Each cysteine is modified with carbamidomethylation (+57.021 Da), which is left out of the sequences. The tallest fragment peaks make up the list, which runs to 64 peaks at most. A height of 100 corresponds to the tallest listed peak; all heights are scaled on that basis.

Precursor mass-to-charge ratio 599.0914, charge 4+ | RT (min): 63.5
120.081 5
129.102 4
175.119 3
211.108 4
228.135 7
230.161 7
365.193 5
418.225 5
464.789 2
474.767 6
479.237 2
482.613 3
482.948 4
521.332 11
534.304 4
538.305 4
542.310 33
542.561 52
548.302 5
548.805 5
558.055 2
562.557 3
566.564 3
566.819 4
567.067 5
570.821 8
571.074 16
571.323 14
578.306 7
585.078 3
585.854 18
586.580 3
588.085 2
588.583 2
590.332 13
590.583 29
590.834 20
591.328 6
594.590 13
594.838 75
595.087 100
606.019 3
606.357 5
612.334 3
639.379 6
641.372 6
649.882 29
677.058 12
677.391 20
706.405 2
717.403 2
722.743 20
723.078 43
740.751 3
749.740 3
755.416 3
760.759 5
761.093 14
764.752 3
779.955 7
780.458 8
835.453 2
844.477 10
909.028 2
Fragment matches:
175.119	y1 +R
230.161	y3++ +KR
464.789	y7++
521.332	y8++ +L
585.854	y9++ +E
649.882	y10++ +Q
482.613	y11+++ +F
779.955	y12++ +L
844.477	y13++ +E
606.019	y14+++ +K
677.058	y16+++ +NV
722.743	y17+++ +H
542.310	y17++++
760.759	y18+++ +N
570.821	y18++++
228.135	b2 +LN
365.193	b3 +H
479.237	b4 +N
578.306	b5 +V
706.405	b6 +K
418.225	b7++ +E
474.767	b8++ +L
548.302	b9++ +F
612.334	b10++ +Q
641.372	y10-NH3++
211.108	b2-NH3
594.590	prec-H2O++++
594.838	prec-NH3++++
120.081	immonium F
482.948	y11+++ 13C
542.561	y17++++ 13C
548.805	b9++ 13C
571.074	y18++++ 13C
571.323	y18++++ 13C2
595.087	prec-NH3++++ 13C
606.357	y14+++ 13C
677.391	y16+++ 13C
723.078	y17+++ 13C
780.458	y12++ 13C
Leading candidate: LNHNVKELFQELLNLEKRR
Posterior probability: 99%
PTMs: none; Elemental formula: C106H177N33O30; Bonds covered: 14 of 18; Species: Homo sapiens

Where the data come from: The sample derives from Homo sapiens. The peptides come from proteins digested with trypsin. Fragmentation = HCD.